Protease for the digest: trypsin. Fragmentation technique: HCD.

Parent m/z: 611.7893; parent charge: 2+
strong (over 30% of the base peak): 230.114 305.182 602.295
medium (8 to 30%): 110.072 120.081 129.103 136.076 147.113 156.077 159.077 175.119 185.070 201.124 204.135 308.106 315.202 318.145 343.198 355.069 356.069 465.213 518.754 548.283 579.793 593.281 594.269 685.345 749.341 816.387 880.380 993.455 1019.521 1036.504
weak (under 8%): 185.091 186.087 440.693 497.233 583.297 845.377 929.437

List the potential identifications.
TGAIMHFGNM[+15.9949]K
Confidence in the match: 0.99

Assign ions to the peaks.
y1: 147.113
y4: 465.213
y6: 749.341
y7: 880.380
y7²⁺: 440.693
y8²⁺: 497.233
b2: 159.077
b3: 230.114
b4: 343.198
b9: 929.437
y1-H2O: 129.103
y5-CH4SO: 548.283
y6-CH4SO: 685.345
y7-CH4SO: 816.387
a4: 315.202
precursor-CH4SO²⁺: 579.793
immonium H: 110.072
immonium F: 120.081

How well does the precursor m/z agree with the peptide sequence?
With a calculated m/z of 611.7890, the error comes to +0.5 ppm.